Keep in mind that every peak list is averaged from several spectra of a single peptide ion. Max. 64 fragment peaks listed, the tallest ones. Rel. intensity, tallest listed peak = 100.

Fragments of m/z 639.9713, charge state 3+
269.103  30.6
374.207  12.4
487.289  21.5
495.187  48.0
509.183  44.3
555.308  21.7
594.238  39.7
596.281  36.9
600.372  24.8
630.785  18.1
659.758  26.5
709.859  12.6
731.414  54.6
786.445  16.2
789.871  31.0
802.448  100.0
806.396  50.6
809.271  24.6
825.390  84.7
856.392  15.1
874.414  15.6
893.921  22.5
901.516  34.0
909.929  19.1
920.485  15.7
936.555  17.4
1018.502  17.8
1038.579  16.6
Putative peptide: MHAC[Carbamidomethyl]GHDAHVAMLLGAAR, probability 99%
Modifications: carbamidomethylation on C4
Share of listed intensity explained: 73%
Bonds covered: 12 of 17
Order not shown by the fragments: G5-D7, G15-R18
Peak labels:
ion	m/z
b2	269.10
y4	374.21
y5	487.29
b9(2+)	509.18
y11(2+)	555.31
b11(2+)	594.24
y17(3+)	596.28
y6	600.37
b12(2+)	659.76
y14(2+)	709.86
y7	731.41
y15(2+)	789.87
y8	802.45
b7	809.27
y16(2+)	825.39
y17(2+)	893.92
y9	901.52
y10	1038.58

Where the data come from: The biological material was derived from Zea mays. Fragmentation: CID.